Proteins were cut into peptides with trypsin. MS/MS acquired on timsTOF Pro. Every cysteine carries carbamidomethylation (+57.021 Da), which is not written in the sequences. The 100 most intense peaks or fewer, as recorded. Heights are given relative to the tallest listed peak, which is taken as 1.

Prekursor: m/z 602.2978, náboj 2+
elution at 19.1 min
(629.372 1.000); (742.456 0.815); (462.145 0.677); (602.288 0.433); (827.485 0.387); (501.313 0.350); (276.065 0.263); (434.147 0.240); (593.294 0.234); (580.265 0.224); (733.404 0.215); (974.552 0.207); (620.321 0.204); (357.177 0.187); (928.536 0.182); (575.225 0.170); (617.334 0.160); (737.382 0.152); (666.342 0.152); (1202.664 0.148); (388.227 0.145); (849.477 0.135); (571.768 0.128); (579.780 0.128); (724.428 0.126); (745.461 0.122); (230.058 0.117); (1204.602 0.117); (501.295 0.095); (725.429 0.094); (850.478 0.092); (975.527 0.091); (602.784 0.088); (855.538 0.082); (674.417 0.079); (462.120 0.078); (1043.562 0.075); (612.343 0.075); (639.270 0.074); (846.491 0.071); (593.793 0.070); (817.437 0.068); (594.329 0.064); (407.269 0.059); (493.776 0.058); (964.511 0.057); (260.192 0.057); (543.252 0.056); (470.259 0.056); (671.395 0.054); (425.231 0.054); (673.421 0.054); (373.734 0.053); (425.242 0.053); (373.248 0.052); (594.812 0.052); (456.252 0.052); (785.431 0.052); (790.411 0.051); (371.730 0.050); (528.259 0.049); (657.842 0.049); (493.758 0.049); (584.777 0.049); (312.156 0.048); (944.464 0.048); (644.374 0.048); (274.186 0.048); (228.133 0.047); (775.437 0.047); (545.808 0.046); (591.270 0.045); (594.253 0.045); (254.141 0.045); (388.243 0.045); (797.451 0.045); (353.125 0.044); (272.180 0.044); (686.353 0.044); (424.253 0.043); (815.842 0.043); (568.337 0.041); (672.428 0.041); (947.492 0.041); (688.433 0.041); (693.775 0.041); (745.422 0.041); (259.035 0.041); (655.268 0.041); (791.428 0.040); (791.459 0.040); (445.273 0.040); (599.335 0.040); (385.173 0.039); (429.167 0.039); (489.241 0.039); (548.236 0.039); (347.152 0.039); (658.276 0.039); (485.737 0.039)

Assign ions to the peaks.
274.186: y2 +VR, 388.227: y3 +N, 501.313: y4 +I, 629.372: y5 +Q, 742.456: y6 +L, 371.730: y6++, 928.536: y7 +W, 1043.562: y8 +D, 276.065: b2 +CD, 462.145: b3 +W, 575.225: b4 +L, 612.343: y5-NH3, 456.252: y7-NH3++, 434.147: a3, 593.294: precursor-H2O++, 228.133: int(IN), 543.252: int(DWLQ), 593.793: precursor-H2O++ 13C

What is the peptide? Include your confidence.
#1 CDWLQINVR	99%

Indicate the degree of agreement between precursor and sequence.
theoretical_mz=602.3006; error=-4.6 ppm.